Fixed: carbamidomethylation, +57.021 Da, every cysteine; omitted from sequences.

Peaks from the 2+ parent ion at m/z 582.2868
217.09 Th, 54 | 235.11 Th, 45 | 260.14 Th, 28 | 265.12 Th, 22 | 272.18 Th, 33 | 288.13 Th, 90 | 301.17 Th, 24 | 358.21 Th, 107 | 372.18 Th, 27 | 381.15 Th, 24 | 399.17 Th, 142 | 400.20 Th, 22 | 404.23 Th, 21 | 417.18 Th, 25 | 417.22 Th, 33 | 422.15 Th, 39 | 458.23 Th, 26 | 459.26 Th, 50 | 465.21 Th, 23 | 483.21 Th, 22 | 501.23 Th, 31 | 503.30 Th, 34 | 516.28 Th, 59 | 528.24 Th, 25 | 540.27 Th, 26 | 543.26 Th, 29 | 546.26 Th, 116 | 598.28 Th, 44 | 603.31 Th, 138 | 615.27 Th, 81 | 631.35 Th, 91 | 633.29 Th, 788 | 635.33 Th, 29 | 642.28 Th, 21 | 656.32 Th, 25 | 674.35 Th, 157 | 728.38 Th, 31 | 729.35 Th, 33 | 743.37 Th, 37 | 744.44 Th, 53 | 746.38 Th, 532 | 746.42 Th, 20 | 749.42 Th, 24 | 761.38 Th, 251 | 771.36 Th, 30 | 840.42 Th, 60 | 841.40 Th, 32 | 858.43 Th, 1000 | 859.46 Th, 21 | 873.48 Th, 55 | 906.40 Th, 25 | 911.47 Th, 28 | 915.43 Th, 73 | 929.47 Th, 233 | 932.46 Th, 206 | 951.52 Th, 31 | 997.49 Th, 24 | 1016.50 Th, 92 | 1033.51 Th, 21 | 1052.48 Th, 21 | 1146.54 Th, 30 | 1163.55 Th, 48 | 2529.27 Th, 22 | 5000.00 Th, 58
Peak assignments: 858.43: y_9; 761.38: y_8; 929.47: y_10; 674.35: y_7; 603.31: y_6; 358.21: y_3; 1016.50: y_11; 288.13: b_3-H2O; 840.42: y_9-H2O; 516.28: y_5; 217.09: b_2-H2O; 235.11: b_2; 743.37: y_8-H2O; 841.40: y_9-NH3; 501.23: internal PSASGT; 543.26: b_6-H2O; 911.47: y_10-H2O; 372.18: y_8-H2O^2+
Candidates: {"FSAPSASGTPNK": "very strong"}
PTMs: none | Monoisotopic mass: 1162.5619 Da | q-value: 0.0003 | Source protein: Caldesmon 1 (Cald1, E9QA15) | Species: Mus musculus | Peptide ends: one end was not made by the enzyme | Order taken from the database: G8-T9, P10-K12

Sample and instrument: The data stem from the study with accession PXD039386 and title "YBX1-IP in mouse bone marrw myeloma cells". The origin of the sample is Mus musculus. Sample details: material: bone marrow myeloma cells; treatment: immunoprecipitation with anti-YBX1 antibody; extract: YBX1 immunoprecipitate, in-gel trypsin digest. Digest: trypsin. The instrument in this experiment was Q Exactive HF; ions were fragmented by CID.